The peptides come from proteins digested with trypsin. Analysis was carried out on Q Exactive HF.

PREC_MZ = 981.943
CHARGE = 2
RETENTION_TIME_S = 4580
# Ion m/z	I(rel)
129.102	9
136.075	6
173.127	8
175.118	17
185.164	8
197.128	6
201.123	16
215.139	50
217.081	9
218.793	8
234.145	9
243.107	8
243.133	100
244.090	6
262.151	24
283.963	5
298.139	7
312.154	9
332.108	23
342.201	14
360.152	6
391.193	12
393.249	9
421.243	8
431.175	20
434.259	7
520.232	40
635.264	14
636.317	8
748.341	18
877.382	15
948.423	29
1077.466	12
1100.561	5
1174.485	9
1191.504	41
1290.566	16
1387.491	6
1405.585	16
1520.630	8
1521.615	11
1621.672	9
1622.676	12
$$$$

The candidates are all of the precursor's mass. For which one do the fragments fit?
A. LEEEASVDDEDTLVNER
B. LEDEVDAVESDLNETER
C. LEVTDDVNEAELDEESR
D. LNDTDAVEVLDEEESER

C, which is LEVTDDVNEAELDEESR.

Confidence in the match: very high
Marked peaks:
175.118,y1
262.151,y2
391.193,y3
520.232,y4
635.264,y5
748.341,y6
877.382,y7
948.423,y8
1077.466,y9
1191.504,y10
1290.566,y11
1405.585,y12
1520.630,y13
1621.672,y14
243.133,b2
342.201,b3
1174.485,y10-NH3
215.139,a2
173.127,int VT-CO
201.123,int VT
217.081,int TD
244.090,int NE
332.108,int TDD
431.175,int VTDD
1622.676,y14 13C